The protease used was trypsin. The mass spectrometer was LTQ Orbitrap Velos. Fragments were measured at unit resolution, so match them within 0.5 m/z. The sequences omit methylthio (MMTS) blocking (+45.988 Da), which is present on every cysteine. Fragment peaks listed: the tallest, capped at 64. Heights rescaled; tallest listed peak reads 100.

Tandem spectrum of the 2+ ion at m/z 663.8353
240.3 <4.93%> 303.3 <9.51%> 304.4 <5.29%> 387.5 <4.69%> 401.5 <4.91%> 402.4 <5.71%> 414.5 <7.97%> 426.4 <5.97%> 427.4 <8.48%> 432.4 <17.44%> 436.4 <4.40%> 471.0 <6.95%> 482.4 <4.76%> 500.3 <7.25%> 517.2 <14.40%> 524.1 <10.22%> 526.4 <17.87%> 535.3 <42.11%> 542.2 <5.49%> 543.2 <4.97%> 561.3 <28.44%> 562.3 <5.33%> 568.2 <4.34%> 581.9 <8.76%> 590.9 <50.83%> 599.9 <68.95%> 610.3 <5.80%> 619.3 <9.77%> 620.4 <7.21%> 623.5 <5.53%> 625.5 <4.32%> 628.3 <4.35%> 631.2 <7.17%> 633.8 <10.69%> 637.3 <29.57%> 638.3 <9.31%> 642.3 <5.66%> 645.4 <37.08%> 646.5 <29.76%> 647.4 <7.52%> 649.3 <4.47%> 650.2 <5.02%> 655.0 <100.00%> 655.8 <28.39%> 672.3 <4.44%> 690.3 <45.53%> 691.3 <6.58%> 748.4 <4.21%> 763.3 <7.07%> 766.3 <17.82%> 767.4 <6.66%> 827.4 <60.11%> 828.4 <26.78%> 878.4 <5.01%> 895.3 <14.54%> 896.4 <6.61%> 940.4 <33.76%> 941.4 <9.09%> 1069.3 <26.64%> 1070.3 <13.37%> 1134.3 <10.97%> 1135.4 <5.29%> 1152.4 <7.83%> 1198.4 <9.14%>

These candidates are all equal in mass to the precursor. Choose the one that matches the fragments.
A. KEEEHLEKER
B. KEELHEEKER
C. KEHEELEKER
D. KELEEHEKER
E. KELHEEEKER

B, that is, KEELHEEKER.

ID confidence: high
Ion assignments: b4 (500.3) | y8-H2O++ (526.4) | y8++ (535.3) | y4 (561.3) | y4 isotope (562.3) | y9-H2O++ (590.9) | y9++ (599.9) | b5-H2O (619.3) | b5 (637.3) | b5 isotope (638.3) | prec-H2O++ (655.0) | y5-H2O (672.3) | y5 (690.3) | y5 isotope (691.3) | b6-H2O (748.4) | b6 (766.3) | b6 isotope (767.4) | y6 (827.4) | y6 isotope (828.4) | b7-NH3 (878.4) | b7 (895.3) | b7 isotope (896.4) | y7 (940.4) | y7 isotope (941.4) | y8 (1069.3) | y8 isotope (1070.3) | b9 (1152.4) | y9 (1198.4)